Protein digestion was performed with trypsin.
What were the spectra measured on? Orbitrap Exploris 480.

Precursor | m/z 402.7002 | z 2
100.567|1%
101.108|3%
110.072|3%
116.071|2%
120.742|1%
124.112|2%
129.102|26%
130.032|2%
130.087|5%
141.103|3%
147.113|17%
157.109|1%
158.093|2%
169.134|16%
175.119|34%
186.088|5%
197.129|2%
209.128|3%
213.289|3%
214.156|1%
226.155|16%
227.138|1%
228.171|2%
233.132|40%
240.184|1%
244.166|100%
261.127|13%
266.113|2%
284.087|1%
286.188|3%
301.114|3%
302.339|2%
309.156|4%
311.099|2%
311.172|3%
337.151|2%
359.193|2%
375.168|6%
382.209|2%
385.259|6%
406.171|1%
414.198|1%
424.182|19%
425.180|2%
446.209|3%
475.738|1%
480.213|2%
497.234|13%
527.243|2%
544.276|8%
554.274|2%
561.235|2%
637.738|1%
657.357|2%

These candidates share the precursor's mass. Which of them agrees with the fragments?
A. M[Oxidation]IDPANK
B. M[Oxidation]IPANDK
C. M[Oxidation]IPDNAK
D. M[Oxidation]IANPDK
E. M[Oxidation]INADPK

Pick E, M[Oxidation]INADPK. b and y ions matched: 4 for A, 4 for B, 4 for C, 6 for D and 9 for E.

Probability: 99%
Matched peaks: imm(K) = 101.108 | y1-H2O = 129.102 | y1-NH3 = 130.087 | y1 = 147.113 | internal NA-CO = 158.093 | internal NA = 186.088 | b2-CH4SO = 197.129 | y2-H2O = 226.155 | y2-NH3 = 227.138 | a2 = 233.132 | y2 = 244.166 | b2 = 261.127 | internal NAD = 301.114 | b3-CH4SO = 311.172 | y3 = 359.193 | b3 = 375.168 | b4-CH4SO = 382.209 | internal INAD = 414.198 | b4 = 446.209 | b5-CH4SO = 497.234 | y5-NH3 = 527.243 | y5 = 544.276 | b5 = 561.235 | y6 = 657.357